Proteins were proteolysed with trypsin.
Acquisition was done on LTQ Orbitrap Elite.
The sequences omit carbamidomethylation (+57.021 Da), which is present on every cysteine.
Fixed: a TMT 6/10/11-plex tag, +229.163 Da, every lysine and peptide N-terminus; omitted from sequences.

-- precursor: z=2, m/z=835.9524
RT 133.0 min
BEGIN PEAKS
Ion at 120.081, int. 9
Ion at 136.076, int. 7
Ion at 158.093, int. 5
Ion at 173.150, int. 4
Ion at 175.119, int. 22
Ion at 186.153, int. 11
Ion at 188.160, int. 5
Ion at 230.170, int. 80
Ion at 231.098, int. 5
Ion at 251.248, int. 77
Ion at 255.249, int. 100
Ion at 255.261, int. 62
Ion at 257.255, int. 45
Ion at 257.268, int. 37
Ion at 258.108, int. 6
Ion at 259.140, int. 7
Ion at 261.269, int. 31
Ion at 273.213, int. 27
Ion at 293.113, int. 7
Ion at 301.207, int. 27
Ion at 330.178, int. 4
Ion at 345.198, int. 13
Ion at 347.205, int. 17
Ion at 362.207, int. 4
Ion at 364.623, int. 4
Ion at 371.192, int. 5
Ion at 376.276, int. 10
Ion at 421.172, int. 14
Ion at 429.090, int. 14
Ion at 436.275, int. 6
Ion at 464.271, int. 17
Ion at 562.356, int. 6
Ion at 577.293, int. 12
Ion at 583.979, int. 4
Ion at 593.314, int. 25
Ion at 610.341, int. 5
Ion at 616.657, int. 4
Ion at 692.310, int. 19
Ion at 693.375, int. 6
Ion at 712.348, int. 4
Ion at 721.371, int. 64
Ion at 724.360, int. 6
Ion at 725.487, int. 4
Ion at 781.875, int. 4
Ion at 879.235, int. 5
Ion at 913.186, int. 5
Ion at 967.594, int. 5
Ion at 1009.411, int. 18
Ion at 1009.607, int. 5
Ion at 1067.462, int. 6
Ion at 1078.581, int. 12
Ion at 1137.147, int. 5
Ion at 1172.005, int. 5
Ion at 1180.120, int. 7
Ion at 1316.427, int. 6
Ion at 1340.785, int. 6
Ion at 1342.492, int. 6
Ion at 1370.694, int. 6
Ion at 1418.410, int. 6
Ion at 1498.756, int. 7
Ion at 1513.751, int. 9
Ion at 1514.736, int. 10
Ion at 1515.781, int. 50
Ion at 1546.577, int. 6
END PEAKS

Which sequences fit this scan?
1. AYEQILFTEATR [confident]

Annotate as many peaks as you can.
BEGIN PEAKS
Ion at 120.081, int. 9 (immonium F)
Ion at 136.076, int. 7 (immonium Y)
Ion at 158.093, int. 5 (y1-NH3)
Ion at 173.150, int. 4 (n/a)
Ion at 175.119, int. 22 (y1)
Ion at 186.153, int. 11 (n/a)
Ion at 188.160, int. 5 (n/a)
Ion at 230.170, int. 80 (cleaved tag)
Ion at 231.098, int. 5 (n/a)
Ion at 251.248, int. 77 (n/a)
Ion at 255.249, int. 100 (n/a)
Ion at 255.261, int. 62 (n/a)
Ion at 257.255, int. 45 (n/a)
Ion at 257.268, int. 37 (n/a)
Ion at 258.108, int. 6 (n/a)
Ion at 259.140, int. 7 (y2-NH3)
Ion at 261.269, int. 31 (n/a)
Ion at 273.213, int. 27 (a1)
Ion at 293.113, int. 7 (n/a)
Ion at 301.207, int. 27 (b1)
Ion at 330.178, int. 4 (y3-NH3)
Ion at 345.198, int. 13 (n/a)
Ion at 347.205, int. 17 (y3)
Ion at 362.207, int. 4 (internal-LFT)
Ion at 364.623, int. 4 (n/a)
Ion at 371.192, int. 5 (internal-EQI)
Ion at 376.276, int. 10 (n/a)
Ion at 421.172, int. 14 (internal-YEQ)
Ion at 429.090, int. 14 (n/a)
Ion at 436.275, int. 6 (a2)
Ion at 464.271, int. 17 (b2)
Ion at 562.356, int. 6 (n/a)
Ion at 577.293, int. 12 (y5)
Ion at 583.979, int. 4 (n/a)
Ion at 593.314, int. 25 (b3)
Ion at 610.341, int. 5 (n/a)
Ion at 616.657, int. 4 (n/a)
Ion at 692.310, int. 19 (n/a)
Ion at 693.375, int. 6 (a4)
Ion at 712.348, int. 4 (n/a)
Ion at 721.371, int. 64 (b4)
Ion at 724.360, int. 6 (y6)
Ion at 725.487, int. 4 (n/a)
Ion at 781.875, int. 4 (n/a)
Ion at 879.235, int. 5 (n/a)
Ion at 913.186, int. 5 (n/a)
Ion at 967.594, int. 5 (n/a)
Ion at 1009.411, int. 18 (n/a)
Ion at 1009.607, int. 5 (n/a)
Ion at 1067.462, int. 6 (n/a)
Ion at 1078.581, int. 12 (y9)
Ion at 1137.147, int. 5 (n/a)
Ion at 1172.005, int. 5 (n/a)
Ion at 1180.120, int. 7 (n/a)
Ion at 1316.427, int. 6 (n/a)
Ion at 1340.785, int. 6 (n/a)
Ion at 1342.492, int. 6 (n/a)
Ion at 1370.694, int. 6 (y11)
Ion at 1418.410, int. 6 (n/a)
Ion at 1498.756, int. 7 (n/a)
Ion at 1513.751, int. 9 (n/a)
Ion at 1514.736, int. 10 (n/a)
Ion at 1515.781, int. 50 (n/a)
Ion at 1546.577, int. 6 (n/a)
END PEAKS

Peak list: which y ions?
y1, y3, y5, y6, y9 and y11.